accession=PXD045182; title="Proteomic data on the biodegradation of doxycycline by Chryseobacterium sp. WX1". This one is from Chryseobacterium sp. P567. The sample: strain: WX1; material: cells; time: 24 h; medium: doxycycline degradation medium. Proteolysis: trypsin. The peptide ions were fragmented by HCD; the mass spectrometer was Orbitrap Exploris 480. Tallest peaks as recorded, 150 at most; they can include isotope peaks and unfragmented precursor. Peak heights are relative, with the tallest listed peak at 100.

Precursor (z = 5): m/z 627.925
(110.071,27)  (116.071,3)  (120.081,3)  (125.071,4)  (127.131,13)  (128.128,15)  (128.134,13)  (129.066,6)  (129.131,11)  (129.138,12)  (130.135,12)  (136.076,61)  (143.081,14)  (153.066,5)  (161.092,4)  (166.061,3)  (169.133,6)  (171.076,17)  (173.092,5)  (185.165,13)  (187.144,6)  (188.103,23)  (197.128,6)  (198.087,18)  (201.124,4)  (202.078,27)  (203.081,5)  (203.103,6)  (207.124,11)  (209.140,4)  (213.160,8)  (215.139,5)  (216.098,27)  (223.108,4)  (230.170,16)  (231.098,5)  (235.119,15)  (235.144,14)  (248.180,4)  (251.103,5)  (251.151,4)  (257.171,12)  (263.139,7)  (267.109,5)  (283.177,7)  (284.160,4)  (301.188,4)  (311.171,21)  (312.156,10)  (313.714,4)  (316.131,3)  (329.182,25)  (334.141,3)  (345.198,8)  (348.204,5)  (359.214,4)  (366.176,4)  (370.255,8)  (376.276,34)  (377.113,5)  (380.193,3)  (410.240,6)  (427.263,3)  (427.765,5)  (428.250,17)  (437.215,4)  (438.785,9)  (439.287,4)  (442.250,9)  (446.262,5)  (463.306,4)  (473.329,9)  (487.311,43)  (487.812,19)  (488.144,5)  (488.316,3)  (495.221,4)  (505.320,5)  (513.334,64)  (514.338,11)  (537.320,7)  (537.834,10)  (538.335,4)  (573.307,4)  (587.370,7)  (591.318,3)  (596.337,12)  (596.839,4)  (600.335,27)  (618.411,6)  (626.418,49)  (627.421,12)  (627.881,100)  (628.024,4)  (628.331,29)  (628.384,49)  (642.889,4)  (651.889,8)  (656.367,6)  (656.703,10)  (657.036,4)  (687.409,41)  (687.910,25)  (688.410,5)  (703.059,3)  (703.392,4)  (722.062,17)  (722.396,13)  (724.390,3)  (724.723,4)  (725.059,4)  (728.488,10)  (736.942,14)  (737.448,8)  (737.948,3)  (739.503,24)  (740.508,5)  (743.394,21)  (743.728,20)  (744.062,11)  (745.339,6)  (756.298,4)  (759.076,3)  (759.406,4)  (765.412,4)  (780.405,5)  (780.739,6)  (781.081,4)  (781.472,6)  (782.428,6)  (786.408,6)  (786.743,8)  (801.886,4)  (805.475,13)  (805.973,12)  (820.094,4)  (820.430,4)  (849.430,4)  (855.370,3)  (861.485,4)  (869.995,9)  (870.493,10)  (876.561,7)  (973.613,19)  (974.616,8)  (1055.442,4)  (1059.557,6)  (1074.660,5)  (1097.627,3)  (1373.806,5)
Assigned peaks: y1 +K(tmt) 376.276, y2 +H 513.334, y2(2+) 257.171, y3(2+) +I 313.714, y4 +L 739.503, y4(2+) 370.255, y5 +H 876.561, y5(2+) 438.785, y6 +P 973.613, y6(2+) 487.311, y7 +T 1074.660, y7(2+) 537.834, y8(2+) +V 587.370, y9(2+) +E 651.889, y10 +A 1373.806, y10(2+) 687.409, y11(2+) +V 736.942, y12(2+) +H 805.475, y12(3+) 537.320, y13(2+) +E 869.995, y15(3+) +DI 656.367, y17(3+) +GM(ox) 724.390, y18(3+) +G 743.394, y19(3+) +E 786.408, y20(3+) +T 820.094, b2 +NT 216.098, b3 +I 329.182, b4 +V 428.250, b5 +Y 591.318, y9-H2O(2+) 642.889, y13-NH3(2+) 861.485, b2-H2O 198.087, b3-H2O 311.171, b3-NH3 312.156, b4-H2O 410.240, b5-H2O 573.307, a2 188.103, a3 301.188, int(IV-CO) 185.165, int(TI-CO) 187.144, int(TI-H2O) 197.128, int(VT) 201.124, int(TE-CO) 203.103, int(PH-CO) 207.124, int(IV) 213.160, int(TI) 215.139, int(YS-CO) 223.108, int(TE) 231.098, int(PH) 235.119, int(VY-CO) 235.144, int(YS) 251.103, int(HL) 251.151, int(VY) 263.139, int(EH) 267.109, int(PHL) 348.204, int(EHV) 366.176, int(GGM(ox)D) 377.113, int(IEH) 380.193, int(EHVA) 437.215, int(DIEH) 495.221, H immonium 110.071, Y immonium 136.076, cleaved tag 230.170, reporter 127.131, reporter 128.128, reporter 128.134, reporter 129.131, reporter 129.138, reporter 130.135, y5(2+) isotope 439.287, y6(2+) isotope 487.812, y6(2+) 2nd isotope 488.316, y2 isotope 514.338, y7(2+) isotope 538.335, y15(3+) isotope 656.703, y15(3+) 2nd isotope 657.036, y10(2+) isotope 687.910, y10(2+) 2nd isotope 688.410, y17(3+) isotope 724.723, y17(3+) 2nd isotope 725.059, y11(2+) isotope 737.448, y11(2+) 2nd isotope 737.948, y4 isotope 740.508, y18(3+) isotope 743.728, y18(3+) 2nd isotope 744.062, y19(3+) isotope 786.743, y12(2+) isotope 805.973, y20(3+) isotope 820.430, y13(2+) isotope 870.493, y6 isotope 974.616
Candidate sequences:
1. NTIVYSTEGGM(ox)DIEHVAEVTPHLIHK(tmt) [near certain]
PTMs: oxidation on M11 and a TMT 6/10/11-plex tag on K26 | Chemical formula: C135[13C]4H220N35[15N]O44S | Matched intensity: 64%